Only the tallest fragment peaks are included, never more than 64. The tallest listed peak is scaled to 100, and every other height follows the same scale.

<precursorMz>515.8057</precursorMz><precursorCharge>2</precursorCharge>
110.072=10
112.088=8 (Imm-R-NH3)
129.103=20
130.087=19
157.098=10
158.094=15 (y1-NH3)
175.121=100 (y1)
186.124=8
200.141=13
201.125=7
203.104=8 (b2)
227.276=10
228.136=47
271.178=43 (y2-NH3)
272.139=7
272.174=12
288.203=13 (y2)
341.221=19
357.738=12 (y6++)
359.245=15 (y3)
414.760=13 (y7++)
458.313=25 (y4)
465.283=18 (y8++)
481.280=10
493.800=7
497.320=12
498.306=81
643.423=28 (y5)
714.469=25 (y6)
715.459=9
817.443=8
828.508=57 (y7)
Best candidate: TTNAK[+57.0215]VALR [fairly high, 90%]
Calculated mass: 1029.5931 Da; Precursor mass error: +3.6 ppm; Matched intensity: 55%; Cleavages seen: 8 of 8; Protein match: Acetyl-CoA carboxylase 1 (ACACA, Q13085); Position in protein: 1072-1080; Organism: Homo sapiens

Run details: The biological source of the sample is Homo sapiens. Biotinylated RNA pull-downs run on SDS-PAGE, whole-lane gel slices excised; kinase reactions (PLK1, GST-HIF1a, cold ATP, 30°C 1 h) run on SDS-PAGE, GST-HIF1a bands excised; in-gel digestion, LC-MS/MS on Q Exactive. The sample: material: RNA pull-down eluate; treatment: bait: biotinylated sense HILPS RNA. For digestion, trypsin was used. The peptide ions were fragmented by HCD; the mass spectrometer was Q Exactive.